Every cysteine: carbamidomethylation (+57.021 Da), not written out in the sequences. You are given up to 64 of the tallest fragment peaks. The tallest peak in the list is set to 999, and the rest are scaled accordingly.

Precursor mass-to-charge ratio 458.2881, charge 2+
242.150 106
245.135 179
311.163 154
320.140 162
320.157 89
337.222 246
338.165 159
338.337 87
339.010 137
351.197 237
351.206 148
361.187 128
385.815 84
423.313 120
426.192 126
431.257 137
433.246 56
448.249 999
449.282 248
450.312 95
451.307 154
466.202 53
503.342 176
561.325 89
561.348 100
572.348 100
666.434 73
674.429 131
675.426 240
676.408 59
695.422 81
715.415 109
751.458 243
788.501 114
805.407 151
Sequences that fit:
* QILLPFGK: highly likely
Calculated monoisotopic mass: 914.5589 Da
Cleavages seen: 4 of 7
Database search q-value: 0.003
Protein's organism: Caulobacter vibrioides
Termini: one end was not made by the enzyme
Peak annotations:
242.150 b2
337.222 b3-18
351.206 y3
448.249 y4
449.282 precursor-18^2
450.312 b4-18
561.348 y5
674.429 y6
695.422 b6-17
751.458 b7-18

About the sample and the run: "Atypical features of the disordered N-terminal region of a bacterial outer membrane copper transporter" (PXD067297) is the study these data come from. Organism(s): Caulobacter vibrioides NA1000. Sample details: strain: NA1000; medium: PYE. The protein sample was treated with trypsin for digestion. Instrument = timsTOF Pro.